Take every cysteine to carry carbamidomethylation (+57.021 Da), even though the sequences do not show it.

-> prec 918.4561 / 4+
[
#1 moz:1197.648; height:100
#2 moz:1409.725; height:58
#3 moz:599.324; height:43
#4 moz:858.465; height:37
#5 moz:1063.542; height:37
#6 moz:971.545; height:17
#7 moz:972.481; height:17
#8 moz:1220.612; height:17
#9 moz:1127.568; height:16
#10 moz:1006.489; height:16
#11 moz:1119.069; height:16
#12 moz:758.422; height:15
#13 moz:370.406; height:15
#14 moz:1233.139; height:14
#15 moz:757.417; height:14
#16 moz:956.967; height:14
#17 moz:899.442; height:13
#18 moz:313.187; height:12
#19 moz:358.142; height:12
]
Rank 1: GAFTPEMIASMAPNPVIFAMANPDPEITPEEVKR
Confidence in the match: low, 60%
Lower-ranked matches: something unlisted (low, 40%)
Explained peaks: [(1197.65, "y10"), (1409.73, "y12"), (599.32, "y10++"), (858.47, "y7"), (971.55, "y8"), (972.48, "y17++"), (757.42, "y6"), (358.14, "PEM internal")]

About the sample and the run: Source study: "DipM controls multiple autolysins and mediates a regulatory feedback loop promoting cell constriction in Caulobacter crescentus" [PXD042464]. The specimen is from Caulobacter vibrioides. The digesting enzyme was trypsin. The measurements used Q Exactive Plus as the mass spectrometer and HCD for fragmentation.